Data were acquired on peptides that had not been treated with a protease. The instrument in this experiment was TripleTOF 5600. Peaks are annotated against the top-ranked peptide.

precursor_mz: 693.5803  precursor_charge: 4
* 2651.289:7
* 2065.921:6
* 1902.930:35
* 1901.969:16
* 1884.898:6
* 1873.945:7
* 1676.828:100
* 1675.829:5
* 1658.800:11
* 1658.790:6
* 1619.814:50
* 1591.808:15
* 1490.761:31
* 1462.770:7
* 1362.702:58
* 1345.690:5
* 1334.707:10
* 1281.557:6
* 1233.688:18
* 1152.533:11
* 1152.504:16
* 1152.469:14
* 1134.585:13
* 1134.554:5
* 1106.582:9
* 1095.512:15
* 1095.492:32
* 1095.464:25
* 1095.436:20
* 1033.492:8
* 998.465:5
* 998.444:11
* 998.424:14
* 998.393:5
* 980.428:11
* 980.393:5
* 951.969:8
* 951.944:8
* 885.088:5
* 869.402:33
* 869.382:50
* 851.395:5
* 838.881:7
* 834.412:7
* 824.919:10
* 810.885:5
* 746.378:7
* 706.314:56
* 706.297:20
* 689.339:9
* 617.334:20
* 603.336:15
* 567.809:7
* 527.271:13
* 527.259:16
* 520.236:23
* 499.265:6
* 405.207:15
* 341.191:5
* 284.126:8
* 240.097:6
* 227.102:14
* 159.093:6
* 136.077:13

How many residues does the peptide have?
23 residues.

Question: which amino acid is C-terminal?
Threonine, written T.

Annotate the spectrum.
405.207 is y3 +RET, 520.236 is y4 +D, 706.314 is y5 +W, 869.382 is y6 +Y, 998.424 is y7 +E, 1095.464 is y8 +P, 1152.504 is y9 +G, 1281.557 is y10 +E, 341.191 is b3 +SPR, 527.259 is b5 +GE, 1134.585 is b10, 567.809 is b10^2, 1233.688 is b11 +V, 617.334 is b11^2, 1362.702 is b12 +E, 1490.761 is b13 +Q, 1619.814 is b14 +E, 1676.828 is b15 +G, 1902.930 is b17 +PE, 951.969 is b17^2, 2065.921 is b18 +Y, 1033.492 is b18^2, 689.339 is b18^3, 851.395 is y6-H2O, 980.428 is y7-H2O, 951.944 is y15-H2O^2, 834.412 is b8-NH3, 1345.690 is b12-NH3, 1658.800 is b15-H2O, 1884.898 is b17-H2O, 499.265 is a5, 1106.582 is a10, 1334.707 is a12, 1462.770 is a13, 1591.808 is a14, 227.102 is int(EP), 284.126 is int(GEP), 136.077 is Y immonium, 159.093 is W immonium

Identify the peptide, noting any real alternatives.
SPRGEPRAPWVEQEGPEYWDRET, 0.99

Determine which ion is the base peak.
m/z 1676.828 = b15; the first 15 residues (SPRGEPRAPWVEQEG), charge 1+.

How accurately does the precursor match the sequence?
The theoretical m/z is 693.5757, which gives an error of +6.7 ppm.

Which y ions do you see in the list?
y3, y4, y5, y6, y7, y8, y9 and y10.

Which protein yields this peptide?
HLA class I histocompatibility antigen, C alpha chain (HLA-C, P10321), residues 66 to 88.